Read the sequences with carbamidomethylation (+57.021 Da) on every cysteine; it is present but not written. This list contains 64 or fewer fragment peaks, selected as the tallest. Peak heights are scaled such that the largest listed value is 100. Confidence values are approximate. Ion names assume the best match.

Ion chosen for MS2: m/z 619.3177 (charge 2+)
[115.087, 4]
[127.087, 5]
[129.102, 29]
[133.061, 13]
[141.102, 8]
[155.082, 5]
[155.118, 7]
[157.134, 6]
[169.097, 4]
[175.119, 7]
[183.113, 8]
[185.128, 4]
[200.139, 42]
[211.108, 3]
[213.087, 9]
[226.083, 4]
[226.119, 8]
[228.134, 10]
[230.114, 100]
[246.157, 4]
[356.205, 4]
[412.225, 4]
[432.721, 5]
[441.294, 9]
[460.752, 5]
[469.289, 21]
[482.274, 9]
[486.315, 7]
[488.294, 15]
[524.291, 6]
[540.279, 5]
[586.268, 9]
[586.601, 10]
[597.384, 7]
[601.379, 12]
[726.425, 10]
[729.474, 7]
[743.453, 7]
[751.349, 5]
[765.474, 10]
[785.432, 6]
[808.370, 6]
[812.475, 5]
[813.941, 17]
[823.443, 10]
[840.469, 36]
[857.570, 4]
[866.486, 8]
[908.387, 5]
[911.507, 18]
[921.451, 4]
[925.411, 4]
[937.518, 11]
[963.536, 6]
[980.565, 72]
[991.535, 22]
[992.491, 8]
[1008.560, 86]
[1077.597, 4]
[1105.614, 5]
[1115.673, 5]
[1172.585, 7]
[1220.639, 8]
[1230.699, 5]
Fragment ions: 133.061 is y1, 925.411 is y9, 185.128 is b2, 432.721 is b8(2+), 992.491 is b10, 228.134 is y2-H2O, 908.387 is y9-NH3, 157.134 is a2
Proposed sequence: IAKNGDHQAGLN - 70%; or anything else - 30%

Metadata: The biological source of the sample is Caenorhabditis elegans. Conditions of this sample: strain: syp-4::ha(ie29); gfp::cosa-1(meIs8); genotype: HA-tagged SYP-4, GFP-tagged COSA-1; material: meiotic nuclei from germline; time: young adult (48 hours after L1); medium: peptone-enriched nematode growth medium with E. coli OP50; treatment: bait: anti-HA antibody (SYP-4::HA); extract: anti-HA immunoprecipitation, in-gel digestion. The digest was prepared with chymotrypsin.